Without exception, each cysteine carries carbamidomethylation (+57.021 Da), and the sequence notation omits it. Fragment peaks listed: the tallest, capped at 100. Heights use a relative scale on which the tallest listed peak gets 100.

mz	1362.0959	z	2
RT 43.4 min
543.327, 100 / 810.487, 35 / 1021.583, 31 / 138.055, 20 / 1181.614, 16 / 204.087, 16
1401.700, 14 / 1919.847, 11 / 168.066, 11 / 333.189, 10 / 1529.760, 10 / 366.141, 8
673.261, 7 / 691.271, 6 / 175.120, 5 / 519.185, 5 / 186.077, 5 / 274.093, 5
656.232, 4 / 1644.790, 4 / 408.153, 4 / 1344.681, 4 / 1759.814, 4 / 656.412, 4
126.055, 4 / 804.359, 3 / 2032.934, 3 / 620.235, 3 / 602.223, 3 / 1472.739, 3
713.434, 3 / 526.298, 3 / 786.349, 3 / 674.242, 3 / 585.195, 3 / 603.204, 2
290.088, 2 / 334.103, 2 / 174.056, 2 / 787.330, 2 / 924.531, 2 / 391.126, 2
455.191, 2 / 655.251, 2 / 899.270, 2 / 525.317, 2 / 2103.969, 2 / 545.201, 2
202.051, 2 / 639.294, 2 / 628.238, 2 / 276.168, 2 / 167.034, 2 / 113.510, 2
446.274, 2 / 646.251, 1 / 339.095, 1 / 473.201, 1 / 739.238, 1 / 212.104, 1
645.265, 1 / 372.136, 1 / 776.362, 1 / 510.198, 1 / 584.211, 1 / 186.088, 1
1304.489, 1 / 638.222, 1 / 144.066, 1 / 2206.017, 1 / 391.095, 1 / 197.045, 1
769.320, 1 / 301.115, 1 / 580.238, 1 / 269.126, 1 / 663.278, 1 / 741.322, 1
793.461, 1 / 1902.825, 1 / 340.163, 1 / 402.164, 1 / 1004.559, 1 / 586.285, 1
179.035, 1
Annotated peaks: y5 (543.327) | y8 (810.487) | y10 (1021.583) | y11 (1181.614) | y13 (1401.700) | y18 (1919.847) | y3 (333.189) | y15 (1529.760) | b6-H2O (673.261) | b6 (691.271) | y1 (175.120) | b4 (519.185) | y16 (1644.790) | y12 (1344.681) | y17 (1759.814) | y6 (656.412) | b7 (804.359) | y19 (2032.934) | b5 (620.235) | b5-H2O (602.223) | y14 (1472.739) | y7 (713.434) | y5-NH3 (526.298) | b7-H2O (786.349) | b6-NH3 (674.242) | b5-NH3 (603.204) | b2 (334.103) | b7-NH3 (787.330) | y9 (924.531) | b3 (391.126) | y5-H2O (525.317) | y20 (2103.969) | y2 (276.168) | y4 (446.274) | int. PN (212.104) | int. CPN (372.136) | a7 (776.362) | int. GQ (186.088) | b12-H2O (1304.489) | int. CDD (391.095) | int. DGQ (301.115) | int. NPG (269.126) | a6 (663.278) | y8-NH3 (793.461) | y18-NH3 (1902.825) | int. DGQT (402.164) | y10-NH3 (1004.559)
Ranking: {"W(+31.99)DGQTAICDDGAGYCPNPGIPIGTR": "90%"}
Mods: dioxidation on W1; Monoisotopic mass: 2722.1752 Da; Intensity explained: 73%; Backbone bonds with an ion: 23 of 24; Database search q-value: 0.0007; Precursor neutral mass: 2722.177 Da; Residues the ladder does not order: W1-D2

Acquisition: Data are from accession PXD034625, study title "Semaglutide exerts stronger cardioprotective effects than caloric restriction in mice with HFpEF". The sample derives from Mus musculus. Proteins were proteolysed with trypsin. Fragmentation mode: HCD.